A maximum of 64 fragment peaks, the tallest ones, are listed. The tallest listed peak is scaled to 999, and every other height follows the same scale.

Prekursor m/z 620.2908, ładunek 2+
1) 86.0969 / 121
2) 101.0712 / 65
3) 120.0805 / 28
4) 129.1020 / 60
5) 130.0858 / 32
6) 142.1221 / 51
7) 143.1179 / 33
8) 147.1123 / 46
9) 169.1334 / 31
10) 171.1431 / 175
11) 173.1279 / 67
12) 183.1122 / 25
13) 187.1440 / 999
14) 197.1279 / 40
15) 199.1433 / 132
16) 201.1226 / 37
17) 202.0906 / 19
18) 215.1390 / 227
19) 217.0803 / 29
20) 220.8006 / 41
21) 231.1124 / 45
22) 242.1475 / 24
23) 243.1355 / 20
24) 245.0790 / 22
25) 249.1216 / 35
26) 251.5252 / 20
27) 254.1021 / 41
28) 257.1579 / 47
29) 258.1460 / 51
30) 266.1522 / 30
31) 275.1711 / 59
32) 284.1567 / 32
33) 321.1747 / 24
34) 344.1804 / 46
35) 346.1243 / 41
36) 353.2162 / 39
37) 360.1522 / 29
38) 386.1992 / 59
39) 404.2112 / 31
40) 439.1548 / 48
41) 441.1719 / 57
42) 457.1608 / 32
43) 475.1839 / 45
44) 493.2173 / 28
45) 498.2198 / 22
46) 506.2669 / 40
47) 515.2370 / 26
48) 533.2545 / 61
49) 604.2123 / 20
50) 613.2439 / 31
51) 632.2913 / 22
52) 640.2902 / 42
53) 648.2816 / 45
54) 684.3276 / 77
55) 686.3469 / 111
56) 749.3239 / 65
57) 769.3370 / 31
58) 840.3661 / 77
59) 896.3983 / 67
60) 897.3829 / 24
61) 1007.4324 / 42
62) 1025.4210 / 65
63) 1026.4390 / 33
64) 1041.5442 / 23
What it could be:
  TIEFTDEEQK: 0.99
PTMs: none | Formula: C53H82N12O22 | Calculated monoisotopic mass: 1238.5667 Da | Mass error: +0.3 ppm | Share of listed intensity explained: 58% | Bonds covered: 8 of 9 | Species: Streptococcus pneumoniae | Order taken from the database: T1-I2
Labelled peaks: 147.11 y1, 275.17 y2, 404.21 y3, 533.25 y4, 648.28 y5, 749.32 y6, 896.40 y7, 215.14 b2, 344.18 b3, 129.10 y1-H2O, 130.09 y1-NH3, 257.16 y2-H2O, 258.15 y2-NH3, 386.20 y3-H2O, 515.24 y4-H2O, 1007.43 y8-H2O, 197.13 b2-H2O, 187.14 a2, 217.08 TD internal, 231.11 FT-H2O internal, 243.14 IE internal, 249.12 FT internal, 346.12 TDE internal, 86.10 Imm-L/I, 101.07 Imm-Q, 120.08 Imm-F

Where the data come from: Organisms in this study: Streptococcus pneumoniae TIGR4 and Streptococcus pneumoniae D39. The sample: strain: D39; genotype: wild type; material: cell lysate; extract: size-exclusion fractions 4-5, >10 kDa, SDS-PAGE band. Cleavage enzyme: trypsin. Instrument: Q Exactive HF.